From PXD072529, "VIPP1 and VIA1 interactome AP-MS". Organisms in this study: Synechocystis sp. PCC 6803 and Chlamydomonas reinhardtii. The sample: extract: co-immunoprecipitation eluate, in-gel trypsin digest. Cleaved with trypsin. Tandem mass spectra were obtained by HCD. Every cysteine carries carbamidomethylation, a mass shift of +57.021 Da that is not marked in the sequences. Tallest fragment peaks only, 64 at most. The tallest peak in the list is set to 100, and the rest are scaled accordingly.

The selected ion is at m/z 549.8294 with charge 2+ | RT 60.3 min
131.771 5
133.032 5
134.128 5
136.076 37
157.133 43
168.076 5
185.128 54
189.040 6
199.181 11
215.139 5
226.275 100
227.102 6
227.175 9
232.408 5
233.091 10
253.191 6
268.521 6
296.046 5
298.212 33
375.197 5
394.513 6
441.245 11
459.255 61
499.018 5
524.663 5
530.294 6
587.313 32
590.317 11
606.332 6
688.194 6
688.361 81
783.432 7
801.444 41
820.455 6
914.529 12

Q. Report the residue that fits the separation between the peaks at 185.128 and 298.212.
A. The peaks are 113.084 apart, matching leucine or isoleucine (L/I) with residue mass 113.084.

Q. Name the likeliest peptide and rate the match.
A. {"ALLLTGAPGTGK": 0.99}

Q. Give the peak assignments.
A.
ion	m/z
a2	157.133
b2	185.128
int(LL-CO)	199.181
int(LT)	215.139
int(LL)	227.175
b3	298.212
y5-H2O	441.245
y5	459.255
y6	530.294
y7	587.313
y8	688.361
y9-H2O	783.432
y9	801.444
y10	914.529